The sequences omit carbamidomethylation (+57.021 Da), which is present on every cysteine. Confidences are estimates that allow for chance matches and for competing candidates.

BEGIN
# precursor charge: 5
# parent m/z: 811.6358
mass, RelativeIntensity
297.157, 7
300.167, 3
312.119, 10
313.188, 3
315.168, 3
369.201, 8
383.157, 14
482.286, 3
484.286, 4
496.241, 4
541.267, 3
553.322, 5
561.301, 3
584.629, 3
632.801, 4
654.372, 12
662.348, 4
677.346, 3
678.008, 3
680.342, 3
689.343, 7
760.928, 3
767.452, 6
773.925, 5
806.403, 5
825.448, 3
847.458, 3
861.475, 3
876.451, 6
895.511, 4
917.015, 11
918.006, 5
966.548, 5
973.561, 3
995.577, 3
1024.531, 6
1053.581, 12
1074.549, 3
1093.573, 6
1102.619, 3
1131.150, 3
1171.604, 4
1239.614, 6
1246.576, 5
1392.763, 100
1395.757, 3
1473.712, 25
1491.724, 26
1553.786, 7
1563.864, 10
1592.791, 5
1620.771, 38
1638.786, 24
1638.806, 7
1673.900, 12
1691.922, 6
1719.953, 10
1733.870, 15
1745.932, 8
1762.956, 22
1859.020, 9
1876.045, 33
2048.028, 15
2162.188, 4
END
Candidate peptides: unidentified
Measured neutral mass: 4053.143 Da

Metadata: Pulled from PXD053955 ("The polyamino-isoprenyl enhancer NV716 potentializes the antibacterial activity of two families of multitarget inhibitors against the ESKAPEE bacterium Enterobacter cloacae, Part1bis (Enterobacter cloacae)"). This one is from Enterobacter cloacae. Sample conditions: strain: ATCC 23355; material: cell lysate; extract: streptavidin enrichment of click-labelled proteins. The peptides result from digestion with trypsin. The instrument used was Q Exactive Plus. Multiply charged fragments may be listed at their singly charged m/z, since the data were charge-deconvoluted.